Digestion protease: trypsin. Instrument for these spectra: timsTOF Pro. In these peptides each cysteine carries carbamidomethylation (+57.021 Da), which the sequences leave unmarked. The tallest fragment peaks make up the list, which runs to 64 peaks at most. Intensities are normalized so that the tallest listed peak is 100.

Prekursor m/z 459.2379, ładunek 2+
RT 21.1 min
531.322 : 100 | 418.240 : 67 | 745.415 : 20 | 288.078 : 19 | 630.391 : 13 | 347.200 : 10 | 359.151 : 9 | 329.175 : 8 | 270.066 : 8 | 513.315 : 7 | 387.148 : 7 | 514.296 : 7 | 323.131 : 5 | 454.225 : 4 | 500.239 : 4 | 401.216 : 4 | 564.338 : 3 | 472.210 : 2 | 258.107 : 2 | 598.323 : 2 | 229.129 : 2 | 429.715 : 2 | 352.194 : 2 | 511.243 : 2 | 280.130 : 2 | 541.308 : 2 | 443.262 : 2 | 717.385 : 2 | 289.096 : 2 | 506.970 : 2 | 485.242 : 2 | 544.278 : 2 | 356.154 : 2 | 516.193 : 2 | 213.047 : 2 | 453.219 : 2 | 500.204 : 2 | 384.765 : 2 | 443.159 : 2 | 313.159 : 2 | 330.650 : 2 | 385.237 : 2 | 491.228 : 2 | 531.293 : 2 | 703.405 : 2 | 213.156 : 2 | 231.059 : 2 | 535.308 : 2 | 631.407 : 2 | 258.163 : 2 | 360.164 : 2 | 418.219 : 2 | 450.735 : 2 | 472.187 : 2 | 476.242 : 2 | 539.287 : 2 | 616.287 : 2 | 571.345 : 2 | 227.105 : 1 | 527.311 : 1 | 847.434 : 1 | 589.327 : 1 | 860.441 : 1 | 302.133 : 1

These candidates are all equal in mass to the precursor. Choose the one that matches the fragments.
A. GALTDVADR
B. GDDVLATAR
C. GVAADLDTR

It is B, GDDVLATAR. Matched ions (b and y): 1 for A, 9 for B and 1 for C.

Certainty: 0.99
Peaks accounted for: 229.129 (y2-NH3), 231.059 (int(DD)), 270.066 (b3-H2O), 288.078 (b3), 347.200 (y3), 359.151 (a4), 387.148 (b4), 401.216 (y4-NH3), 418.240 (y4), 500.239 (b5), 513.315 (y5-H2O), 514.296 (y5-NH3), 531.322 (y5), 630.391 (y6), 745.415 (y7), 860.441 (y8)